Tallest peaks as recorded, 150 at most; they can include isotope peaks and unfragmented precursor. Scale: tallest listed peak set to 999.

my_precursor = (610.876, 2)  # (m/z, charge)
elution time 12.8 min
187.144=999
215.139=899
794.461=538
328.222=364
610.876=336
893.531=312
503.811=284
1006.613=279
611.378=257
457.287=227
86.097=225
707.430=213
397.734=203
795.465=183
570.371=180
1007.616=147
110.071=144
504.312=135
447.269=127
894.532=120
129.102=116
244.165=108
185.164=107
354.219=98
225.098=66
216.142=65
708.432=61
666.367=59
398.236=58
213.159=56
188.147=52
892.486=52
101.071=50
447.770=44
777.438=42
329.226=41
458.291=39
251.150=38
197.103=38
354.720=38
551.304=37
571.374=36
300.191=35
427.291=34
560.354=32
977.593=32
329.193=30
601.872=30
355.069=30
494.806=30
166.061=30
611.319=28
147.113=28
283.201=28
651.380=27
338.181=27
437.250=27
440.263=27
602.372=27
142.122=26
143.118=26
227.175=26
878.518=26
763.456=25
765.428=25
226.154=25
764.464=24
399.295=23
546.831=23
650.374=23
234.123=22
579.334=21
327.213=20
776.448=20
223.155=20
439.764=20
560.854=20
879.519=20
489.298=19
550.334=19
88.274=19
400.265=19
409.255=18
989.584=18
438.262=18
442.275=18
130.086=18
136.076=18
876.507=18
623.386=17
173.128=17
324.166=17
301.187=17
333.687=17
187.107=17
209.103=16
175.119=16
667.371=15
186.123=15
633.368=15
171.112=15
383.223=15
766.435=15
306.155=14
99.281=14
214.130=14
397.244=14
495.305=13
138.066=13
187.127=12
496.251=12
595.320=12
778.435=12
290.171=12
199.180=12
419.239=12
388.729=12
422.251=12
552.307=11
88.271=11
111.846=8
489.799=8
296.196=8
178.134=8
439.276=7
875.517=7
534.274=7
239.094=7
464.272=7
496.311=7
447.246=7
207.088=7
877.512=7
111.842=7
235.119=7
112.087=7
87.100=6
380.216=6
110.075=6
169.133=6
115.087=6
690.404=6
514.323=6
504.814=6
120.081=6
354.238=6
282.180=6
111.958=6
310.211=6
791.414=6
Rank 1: TILVSHLGRPK - 99%
Modifications: none
Chemical formula: C55H97N17O14
Matched intensity: 88%
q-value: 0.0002
Neutral mass: 1219.737 Da
Residues whose order the peaks leave open: none
Interpreted peaks: y(1) 147.113; y(2) 244.165; y(3) 400.265; y(4) 457.287; y(5) 570.371; y(6) 707.430; y(6)++ 354.219; y(7) 794.461; y(7)++ 397.734; y(8) 893.531; y(8)++ 447.269; y(9) 1006.613; y(9)++ 503.811; y(10)++ 560.354; b(2) 215.139; b(3) 328.222; b(4) 427.291; b(5) 514.323; b(6) 651.380; b(9) 977.593; b(9)++ 489.298; y(1)-H2O 129.102; y(1)-NH3 130.086; y(2)-H2O 226.154; y(4)-H2O 439.276; y(4)-NH3 440.263; y(6)-NH3 690.404; y(7)-H2O 776.448; y(7)-NH3 777.438; y(7)-H2O++ 388.729; y(8)-H2O 875.517; y(8)-NH3 876.507; y(8)-H2O++ 438.262; y(9)-NH3 989.584; y(9)-H2O++ 494.806; b(3)-H2O 310.211; b(6)-H2O 633.368; a(2) 187.144; a(4) 399.295; a(6) 623.386; prec-H2O++ 601.872; prec++ 610.876; int LG-CO 143.118; int LG 171.112; int LV-CO 185.164; int VS 187.107; int SH-CO 197.103; int IL-CO 199.180; int SH-H2O 207.088; int LV 213.159; int GR 214.130; int HL-CO 223.155; int SH 225.098; int IL 227.175; int HL 251.150; int LVS-H2O 282.180; int LVS 300.191; int VSH-H2O 306.155; int VSH 324.166; int LGR 327.213; int SHL 338.181; int LVSH 437.250; int HLGR 464.272; L/I immonium 86.097; H immonium 110.071; R-NH3 immonium 112.087; L/I immonium isotope 87.100; a(2) isotope 188.147; b(2) isotope 216.142; b(3) isotope 329.226; y(6)++ isotope 354.720; y(7)++ isotope 398.236; y(8)++ isotope 447.770; y(4) isotope 458.291; b(9)++ isotope 489.799; y(9)-H2O++ isotope 495.305; y(9)++ isotope 504.312; y(9)++ 2nd isotope 504.814; y(10)++ isotope 560.854; y(5) isotope 571.374; prec-H2O++ isotope 602.372; prec++ isotope 611.378; y(6) isotope 708.432; y(7)-NH3 isotope 778.435; y(7) isotope 795.465; y(8)-NH3 isotope 877.512; y(8) isotope 894.532; y(9) isotope 1007.616

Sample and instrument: Experimental condition: organism: SEM1b microbial consortium (Ruminiclostridium thermocellum, Coprothermobacter proteolyticus, Methanothermobacter thermautotrophicus and others); material: cells from culture; medium: spruce cellulose medium; time: 13 h. Proteolytic enzyme: trypsin. Note that the data were acquired on Q Exactive with HCD fragmentation.